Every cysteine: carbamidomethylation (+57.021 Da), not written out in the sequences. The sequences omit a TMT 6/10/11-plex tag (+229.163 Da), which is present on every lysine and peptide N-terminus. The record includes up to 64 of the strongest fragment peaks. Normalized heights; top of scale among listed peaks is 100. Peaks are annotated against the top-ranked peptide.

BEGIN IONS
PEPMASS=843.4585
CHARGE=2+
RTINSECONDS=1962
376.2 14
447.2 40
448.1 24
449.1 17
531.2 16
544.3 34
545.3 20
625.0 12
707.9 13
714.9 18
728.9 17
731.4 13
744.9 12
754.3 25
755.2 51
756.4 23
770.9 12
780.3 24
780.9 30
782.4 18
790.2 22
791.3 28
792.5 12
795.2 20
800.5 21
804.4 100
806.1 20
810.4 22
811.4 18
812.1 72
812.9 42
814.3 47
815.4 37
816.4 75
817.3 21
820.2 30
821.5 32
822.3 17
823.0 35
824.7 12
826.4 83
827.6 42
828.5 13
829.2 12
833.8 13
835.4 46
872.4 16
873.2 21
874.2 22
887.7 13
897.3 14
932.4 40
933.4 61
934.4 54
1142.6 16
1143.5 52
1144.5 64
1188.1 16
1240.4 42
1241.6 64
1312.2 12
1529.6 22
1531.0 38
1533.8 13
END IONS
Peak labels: 376.2 [y1] | 447.2 [y2] | 835.4 [y6] | 932.4 [y7] | 1142.6 [y9] | 544.3 [b3] | 754.3 [b5]
Putative IDs:
#1 EGQPIPESGDAK: 90%
Chemical formula: C67[13C]8H122N16[15N]2O25; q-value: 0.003; Observed mass: 1684.902 Da; Stretches of unproven order: E1-Q3, P4-I5, E7-D10

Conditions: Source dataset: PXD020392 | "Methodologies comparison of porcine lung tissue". Source organism: Sus scrofa domesticus. Conditions of this sample: material: lung tissue; tmt mix: control and hydrogen sulfide inhalation lung samples; fraction: fraction 4. Protein cleavage by trypsin. Recorded with CID fragmentation (instrument: Orbitrap Fusion Lumos). Fragment tolerance: 0.5 m/z.